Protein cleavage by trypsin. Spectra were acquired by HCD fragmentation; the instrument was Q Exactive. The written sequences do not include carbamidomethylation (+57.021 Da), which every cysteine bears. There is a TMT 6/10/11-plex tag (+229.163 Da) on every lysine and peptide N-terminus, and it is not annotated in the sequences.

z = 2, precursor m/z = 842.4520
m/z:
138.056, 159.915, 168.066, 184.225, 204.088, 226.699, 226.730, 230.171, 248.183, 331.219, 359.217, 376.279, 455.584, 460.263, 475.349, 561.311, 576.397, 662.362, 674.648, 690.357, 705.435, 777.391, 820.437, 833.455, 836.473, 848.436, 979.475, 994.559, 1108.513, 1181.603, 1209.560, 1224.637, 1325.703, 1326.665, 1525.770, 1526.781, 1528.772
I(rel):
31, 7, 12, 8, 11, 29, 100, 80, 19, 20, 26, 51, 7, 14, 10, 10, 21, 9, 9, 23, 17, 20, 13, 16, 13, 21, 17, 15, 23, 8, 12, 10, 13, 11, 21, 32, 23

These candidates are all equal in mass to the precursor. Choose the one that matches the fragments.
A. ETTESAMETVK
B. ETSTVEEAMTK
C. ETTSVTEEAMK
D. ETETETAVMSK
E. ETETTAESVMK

Which one? A, ETTESAMETVK. b and y ions that find a matching peak: 17 for A, 5 for B, 7 for C, 7 for D and 7 for E.

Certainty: firm, 99%
Fragment ions:
- cleaved tag, 230.171
- y1, 376.279
- b1, 359.217
- b4, 690.357
- b8, 1108.513
- b6, 848.436
- y3, 576.397
- a1, 331.219
- b5, 777.391
- y4, 705.435
- b7, 979.475
- prec-H2O++, 833.455
- y7, 994.559
- b2, 460.263
- a6, 820.437
- y5, 836.473
- y10, 1325.703
- b9, 1209.560
- y2, 475.349
- b3, 561.311
- y9, 1224.637
- a4, 662.362